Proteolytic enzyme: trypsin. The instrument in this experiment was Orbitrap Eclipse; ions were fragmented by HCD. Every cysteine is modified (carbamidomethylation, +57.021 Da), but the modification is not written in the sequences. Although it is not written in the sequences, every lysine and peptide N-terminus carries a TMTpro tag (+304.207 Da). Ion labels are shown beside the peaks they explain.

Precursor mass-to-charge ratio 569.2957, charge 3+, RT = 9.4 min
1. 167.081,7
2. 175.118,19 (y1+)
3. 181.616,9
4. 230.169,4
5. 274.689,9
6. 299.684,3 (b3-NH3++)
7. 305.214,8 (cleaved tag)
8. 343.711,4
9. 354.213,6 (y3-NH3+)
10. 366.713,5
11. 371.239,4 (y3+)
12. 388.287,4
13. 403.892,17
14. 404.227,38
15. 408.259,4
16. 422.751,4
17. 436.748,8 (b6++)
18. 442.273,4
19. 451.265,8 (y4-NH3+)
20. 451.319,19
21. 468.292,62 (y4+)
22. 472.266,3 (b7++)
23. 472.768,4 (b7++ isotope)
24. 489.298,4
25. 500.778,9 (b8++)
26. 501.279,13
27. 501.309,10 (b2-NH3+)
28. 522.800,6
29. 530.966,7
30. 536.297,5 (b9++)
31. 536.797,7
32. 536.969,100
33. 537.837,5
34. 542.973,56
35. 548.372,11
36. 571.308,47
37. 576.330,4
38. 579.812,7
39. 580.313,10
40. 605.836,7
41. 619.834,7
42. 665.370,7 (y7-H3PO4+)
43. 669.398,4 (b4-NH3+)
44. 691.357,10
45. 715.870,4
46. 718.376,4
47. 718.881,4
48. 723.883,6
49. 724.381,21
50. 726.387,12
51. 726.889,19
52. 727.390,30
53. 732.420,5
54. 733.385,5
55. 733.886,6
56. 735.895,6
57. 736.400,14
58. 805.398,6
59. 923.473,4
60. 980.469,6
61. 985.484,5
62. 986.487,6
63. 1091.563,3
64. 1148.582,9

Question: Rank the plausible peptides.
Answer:
1. RGPAGEAGAS(+79.97)PPVR (confidence 99%)

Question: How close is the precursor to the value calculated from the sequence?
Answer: Theoretical m/z 569.2951; mass error +1.1 ppm.

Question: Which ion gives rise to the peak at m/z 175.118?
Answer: m/z: 175.118 | Ion: y1+ | Description: the last residue (R), charge 1+